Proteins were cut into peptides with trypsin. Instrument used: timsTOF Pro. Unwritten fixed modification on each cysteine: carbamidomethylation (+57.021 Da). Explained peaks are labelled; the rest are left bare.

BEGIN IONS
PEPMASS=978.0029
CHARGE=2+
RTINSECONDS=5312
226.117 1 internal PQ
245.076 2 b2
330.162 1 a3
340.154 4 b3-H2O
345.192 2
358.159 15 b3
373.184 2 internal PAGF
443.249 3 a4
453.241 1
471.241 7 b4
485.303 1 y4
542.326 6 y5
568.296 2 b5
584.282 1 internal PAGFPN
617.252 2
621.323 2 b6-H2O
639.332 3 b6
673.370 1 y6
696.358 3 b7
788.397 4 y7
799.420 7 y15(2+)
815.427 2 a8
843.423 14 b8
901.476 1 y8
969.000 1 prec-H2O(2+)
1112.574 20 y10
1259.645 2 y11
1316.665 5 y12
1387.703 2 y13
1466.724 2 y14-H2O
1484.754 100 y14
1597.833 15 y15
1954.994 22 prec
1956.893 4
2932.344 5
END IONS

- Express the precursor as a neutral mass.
  Neutral mass: 1953.991 Da; formula: (m/z − 1.00728) × 2.

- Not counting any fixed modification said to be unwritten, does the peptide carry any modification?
  No, nothing to report.

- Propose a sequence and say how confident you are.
  * EDLLPAGFPNIDMGPQLK, almost certain

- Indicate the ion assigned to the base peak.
  m/z 1484.754 is assigned as y14, that is, the last 14 residues (PAGFPNIDMGPQLK), charge 1+.

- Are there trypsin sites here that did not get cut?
  No, none.

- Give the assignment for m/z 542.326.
  At m/z 542.326 the ion is y5, which denotes the last 5 residues (GPQLK), charge 1+.

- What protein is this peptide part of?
  protein-tyrosine-phosphatase (LOC113081672, A0A6P6NK55, Carassius auratus), residues 125 to 142 (shared; other genes: 49).